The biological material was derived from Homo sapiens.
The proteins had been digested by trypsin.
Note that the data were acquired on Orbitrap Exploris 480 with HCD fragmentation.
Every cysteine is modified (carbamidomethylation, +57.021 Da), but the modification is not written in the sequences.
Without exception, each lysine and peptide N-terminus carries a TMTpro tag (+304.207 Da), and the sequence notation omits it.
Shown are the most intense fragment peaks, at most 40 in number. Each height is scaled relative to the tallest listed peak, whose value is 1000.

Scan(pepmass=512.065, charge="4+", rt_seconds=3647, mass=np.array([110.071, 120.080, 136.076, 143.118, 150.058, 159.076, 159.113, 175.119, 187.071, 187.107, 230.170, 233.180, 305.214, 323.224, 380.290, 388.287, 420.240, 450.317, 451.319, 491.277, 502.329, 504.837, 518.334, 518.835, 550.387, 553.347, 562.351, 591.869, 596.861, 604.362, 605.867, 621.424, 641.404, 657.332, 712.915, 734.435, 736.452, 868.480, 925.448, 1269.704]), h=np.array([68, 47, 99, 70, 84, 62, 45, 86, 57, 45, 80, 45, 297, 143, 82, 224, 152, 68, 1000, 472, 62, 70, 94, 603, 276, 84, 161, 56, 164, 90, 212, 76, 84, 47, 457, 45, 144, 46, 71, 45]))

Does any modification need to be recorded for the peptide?
No, none.

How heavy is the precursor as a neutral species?
That works out to 2044.231 Da: (m/z − 1.00728) × 4.

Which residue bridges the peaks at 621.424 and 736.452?
A residue mass of 115.027, that of aspartate (D), matches the observed gap of 115.028.

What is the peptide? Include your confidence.
DALKSSVDAVK (almost certain)

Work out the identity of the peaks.
451.319 (y(1)); 550.387 (y(2)); 621.424 (y(3)); 736.452 (y(4)); 420.240 (b(1)); 491.277 (b(2)); 604.362 (b(3)); 518.835 (b(4)^2+); 562.351 (b(5)^2+); 605.867 (b(6)^2+); 712.915 (b(8)^2+); 553.347 (b(5)-H2O^2+); 596.861 (b(6)-H2O^2+); 159.076 (DA-CO internal); 159.113 (SV-CO internal); 187.071 (DA internal); 187.107 (SV internal); 305.214 (cleaved tag)

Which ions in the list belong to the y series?
y1, y2, y3 and y4.

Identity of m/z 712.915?
m/z 712.915 = b(8)^2+; the first 8 residues (DALKSSVD), charge 2+.

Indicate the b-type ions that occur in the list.
b1, b2, b3, b4, b5, b6 and b8.